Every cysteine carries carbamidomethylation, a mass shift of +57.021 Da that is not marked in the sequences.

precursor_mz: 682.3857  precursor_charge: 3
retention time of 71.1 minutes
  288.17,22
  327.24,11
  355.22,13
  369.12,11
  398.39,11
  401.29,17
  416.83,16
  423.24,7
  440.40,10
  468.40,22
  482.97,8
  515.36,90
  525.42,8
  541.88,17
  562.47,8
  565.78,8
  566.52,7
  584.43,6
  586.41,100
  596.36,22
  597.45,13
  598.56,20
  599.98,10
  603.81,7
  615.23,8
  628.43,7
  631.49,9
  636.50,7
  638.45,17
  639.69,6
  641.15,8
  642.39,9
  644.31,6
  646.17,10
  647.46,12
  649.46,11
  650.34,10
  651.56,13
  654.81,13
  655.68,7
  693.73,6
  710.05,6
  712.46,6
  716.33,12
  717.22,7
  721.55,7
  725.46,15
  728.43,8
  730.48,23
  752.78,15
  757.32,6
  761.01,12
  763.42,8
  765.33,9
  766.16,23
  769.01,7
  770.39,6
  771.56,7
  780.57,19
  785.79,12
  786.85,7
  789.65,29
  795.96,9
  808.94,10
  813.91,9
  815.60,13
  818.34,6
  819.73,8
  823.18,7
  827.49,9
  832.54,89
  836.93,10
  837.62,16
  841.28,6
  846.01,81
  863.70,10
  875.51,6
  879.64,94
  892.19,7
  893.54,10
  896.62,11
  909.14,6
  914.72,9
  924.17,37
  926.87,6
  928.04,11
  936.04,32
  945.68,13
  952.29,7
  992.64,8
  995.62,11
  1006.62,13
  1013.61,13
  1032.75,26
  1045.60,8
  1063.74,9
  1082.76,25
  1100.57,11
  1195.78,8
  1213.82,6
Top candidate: VVGVIGASGSSVSIM[+15.9949]VANILR
Estimated probability: 0.99
Mods: oxidation on M15
Molecular formula: C88H157N25O28S
Precursor error: +0.1 ppm
Share of listed intensity explained: 60%
Bond coverage: 15 of 20
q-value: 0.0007
Neutral mass: 2044.135 Da
Order not fixed by the main ion series: G3-V4, S8-S10, M15-V16
Annotation:
mz,ion
288.17,y2
401.29,y3
515.36,y4
586.41,y5
832.54,y7
416.83,y7(2+)
945.68,y8
1032.75,y9
566.52,y10(2+)
725.46,y14(2+)
761.01,y15(2+)
789.65,y16(2+)
846.01,y17(2+)
924.17,y19(2+)
355.22,b4
468.40,b5
525.42,b6
596.36,b7
827.49,b10
1013.61,b12
1100.57,b13
1213.82,b14
730.48,b16(2+)
766.16,b17(2+)
823.18,b18(2+)
879.64,b19(2+)
936.04,b20(2+)
995.62,b12-18
541.88,b13-18(2+)
598.56,b14-18(2+)
721.55,b16-18(2+)
327.24,a4
440.40,a5
712.46,a9

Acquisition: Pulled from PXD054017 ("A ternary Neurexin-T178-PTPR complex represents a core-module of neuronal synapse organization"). Species in the dataset: Mus musculus and Rattus norvegicus. Enzyme used for proteolysis: trypsin. Fragmented by CID. The fragment scans are low resolution (about ±0.5 m/z).